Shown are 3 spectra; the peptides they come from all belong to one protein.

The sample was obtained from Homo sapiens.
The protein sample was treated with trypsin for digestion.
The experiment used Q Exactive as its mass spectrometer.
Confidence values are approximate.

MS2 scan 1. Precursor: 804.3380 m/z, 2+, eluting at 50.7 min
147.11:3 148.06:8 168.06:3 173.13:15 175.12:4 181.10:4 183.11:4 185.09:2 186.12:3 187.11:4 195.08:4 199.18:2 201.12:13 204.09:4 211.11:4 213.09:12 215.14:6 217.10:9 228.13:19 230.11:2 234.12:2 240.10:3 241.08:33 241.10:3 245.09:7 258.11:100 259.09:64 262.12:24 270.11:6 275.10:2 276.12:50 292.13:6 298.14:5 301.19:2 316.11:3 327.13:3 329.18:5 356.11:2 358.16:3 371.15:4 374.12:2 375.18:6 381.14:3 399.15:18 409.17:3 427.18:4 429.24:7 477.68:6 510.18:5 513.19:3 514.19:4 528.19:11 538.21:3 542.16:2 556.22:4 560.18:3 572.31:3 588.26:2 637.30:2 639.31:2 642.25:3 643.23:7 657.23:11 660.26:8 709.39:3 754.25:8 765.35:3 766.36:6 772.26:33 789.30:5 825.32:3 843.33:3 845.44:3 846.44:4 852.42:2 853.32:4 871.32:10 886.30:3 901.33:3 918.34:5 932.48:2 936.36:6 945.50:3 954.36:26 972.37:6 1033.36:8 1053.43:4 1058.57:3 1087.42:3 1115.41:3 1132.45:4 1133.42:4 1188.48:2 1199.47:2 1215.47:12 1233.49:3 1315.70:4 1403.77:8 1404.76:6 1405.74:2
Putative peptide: FNPDGEEEDVTVQE, probability 99%
Peak assignments: {"y2-H2O": 258.11, "y2-NH3": 259.09, "y2": 276.12, "b2": 262.12, "internal-VQ": 228.13, "internal-PDGE": 399.15, "internal-VT-CO": 173.13, "internal-VT": 201.12, "b11-H2O": 1215.47, "internal-PD": 213.09, "internal-PDGEEE": 657.23, "internal-PDGEE": 528.19, "b9": 1033.36, "b6": 660.26, "y1": 148.06, "b2-NH3": 245.09, "b6-NH3": 643.23, "internal-PDG": 270.11, "y3": 375.18, "internal-TVQ": 329.18, "b7": 789.30, "b8": 918.34, "b10": 1132.45, "b5-NH3": 514.19, "internal-VT-H2O": 183.11, "b11": 1233.49, "b10-NH3": 1115.41, "y3-NH3": 358.16, "internal-NPD": 327.13, "internal-GEE": 316.11, "b6-H2O": 642.25, "a2": 234.12, "internal-EED": 374.12, "internal-PD-CO": 185.09, "internal-EED-H2O": 356.11}

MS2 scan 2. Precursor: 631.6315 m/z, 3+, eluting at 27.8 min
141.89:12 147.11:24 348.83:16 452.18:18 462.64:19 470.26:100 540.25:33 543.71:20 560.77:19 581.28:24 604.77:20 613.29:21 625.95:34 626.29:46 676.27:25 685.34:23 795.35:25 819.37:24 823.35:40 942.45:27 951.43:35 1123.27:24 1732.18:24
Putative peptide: C[Carbamidomethyl]REETFKQESQPPEK, probability 99%
Peak assignments: {"y4": 470.26, "precursor-NH3+++ isotope": 626.29, "b6": 823.35, "b7": 951.43, "precursor-NH3+++": 625.95, "b8++": 540.25, "y8": 942.45, "b5": 676.27, "y5-NH3": 581.28, "y1": 147.11, "y6": 685.34, "b9++": 604.77}

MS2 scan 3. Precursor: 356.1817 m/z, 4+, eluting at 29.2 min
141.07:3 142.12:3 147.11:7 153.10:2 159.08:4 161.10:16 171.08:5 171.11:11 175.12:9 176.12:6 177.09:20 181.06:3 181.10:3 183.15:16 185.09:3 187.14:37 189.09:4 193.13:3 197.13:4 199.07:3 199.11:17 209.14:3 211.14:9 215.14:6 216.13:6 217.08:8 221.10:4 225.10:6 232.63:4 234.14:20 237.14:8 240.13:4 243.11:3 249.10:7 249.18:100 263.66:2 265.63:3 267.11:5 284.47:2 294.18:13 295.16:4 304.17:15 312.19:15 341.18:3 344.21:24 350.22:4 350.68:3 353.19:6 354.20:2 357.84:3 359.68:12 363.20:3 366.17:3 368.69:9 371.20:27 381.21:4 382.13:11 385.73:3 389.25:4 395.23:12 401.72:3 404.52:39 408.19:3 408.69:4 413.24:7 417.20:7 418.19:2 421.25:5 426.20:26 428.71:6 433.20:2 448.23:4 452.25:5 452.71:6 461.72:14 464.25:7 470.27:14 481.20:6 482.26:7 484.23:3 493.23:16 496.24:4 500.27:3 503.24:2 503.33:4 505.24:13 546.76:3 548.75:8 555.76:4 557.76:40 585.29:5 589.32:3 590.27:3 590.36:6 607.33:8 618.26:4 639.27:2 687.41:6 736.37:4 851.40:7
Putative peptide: TPLTSADEHVHSK, probability 98%
Peak assignments: {"y3": 371.20, "y7++": 426.20, "y2": 234.14, "b2": 199.11, "y5++": 304.17, "b3": 312.19, "y8++": 461.72, "y4": 470.27, "b3-H2O": 294.18, "y9++": 505.24, "b4-H2O": 395.23, "y6-H2O++": 359.68, "a2": 171.11, "internal-DEH": 382.13, "y6++": 368.69, "y5": 607.33, "b4": 413.24, "y1": 147.11, "b5-H2O": 482.26, "y7-H2O++": 417.20, "y7": 851.40, "internal-DEHV": 481.20, "y3-H2O": 353.19, "y8-H2O++": 452.71, "y2-H2O": 216.13, "y5-H2O++": 295.16, "y10++": 555.76, "y9-H2O++": 496.24, "y6": 736.37, "b2-H2O": 181.10, "b5": 500.27, "y10-H2O++": 546.76, "y5-H2O": 589.32, "internal-EHV": 366.17, "internal-EHVH": 503.24, "y7+++": 284.47}

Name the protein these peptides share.
Centrosomal protein of 170 kDa (CEP170, Q5SW79).